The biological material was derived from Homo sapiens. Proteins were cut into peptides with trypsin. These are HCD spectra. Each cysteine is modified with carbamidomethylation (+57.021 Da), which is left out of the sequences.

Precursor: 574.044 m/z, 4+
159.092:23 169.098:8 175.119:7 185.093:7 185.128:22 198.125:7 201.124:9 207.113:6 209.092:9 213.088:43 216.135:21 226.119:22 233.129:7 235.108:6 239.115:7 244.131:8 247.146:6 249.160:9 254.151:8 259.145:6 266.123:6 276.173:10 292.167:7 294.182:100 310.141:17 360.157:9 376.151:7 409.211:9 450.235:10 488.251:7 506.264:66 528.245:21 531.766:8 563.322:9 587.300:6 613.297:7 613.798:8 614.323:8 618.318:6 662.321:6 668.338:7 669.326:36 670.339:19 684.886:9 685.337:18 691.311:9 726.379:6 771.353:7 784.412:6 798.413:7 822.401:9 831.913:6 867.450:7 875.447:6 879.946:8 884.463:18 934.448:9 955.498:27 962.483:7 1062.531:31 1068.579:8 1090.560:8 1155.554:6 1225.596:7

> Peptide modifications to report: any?
No, there is none to report.

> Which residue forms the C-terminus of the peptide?
Lysine (K).

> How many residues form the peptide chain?
The peptide has 19 residues.

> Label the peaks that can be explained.
294.182 y2 | 409.211 y3 | 506.264 y4 | 669.326 y5 | 884.463 y7 | 955.498 y8 | 1068.579 y9 | 879.946 y15++ | 292.167 b2 | 1062.531 b9 | 531.766 b9++ | 1225.596 b10 | 613.297 b10++ | 276.173 y2-H2O | 488.251 y4-H2O | 259.145 b4-H2O++ | 185.093 internal PD-CO | 185.128 internal LA | 198.125 internal SK-H2O | 207.113 internal AY-CO | 213.088 internal PD | 216.135 internal SK | 235.108 internal AY | 244.131 internal KD | 310.141 internal PPD | 360.157 internal PDF | 376.151 internal YPD | 450.235 internal ASKY | 528.245 internal PPDFA | 691.311 internal PPDFAY | 613.798 b10++ iso1

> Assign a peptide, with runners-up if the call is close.
YKDKPPDFAYLASKYPDFK
Confidence in the match: almost certain
Competing matches: n/a

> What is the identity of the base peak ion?
For m/z 294.182, the assignment is y2: the last 2 residues (FK), charge 1+.

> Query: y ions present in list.
y2, y3, y4, y5, y7, y8, y9 and y15.

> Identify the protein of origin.
RNA N(6)-adenosine-methyltransferase METTL16 (METTL16, Q86W50), residues 13 to 31.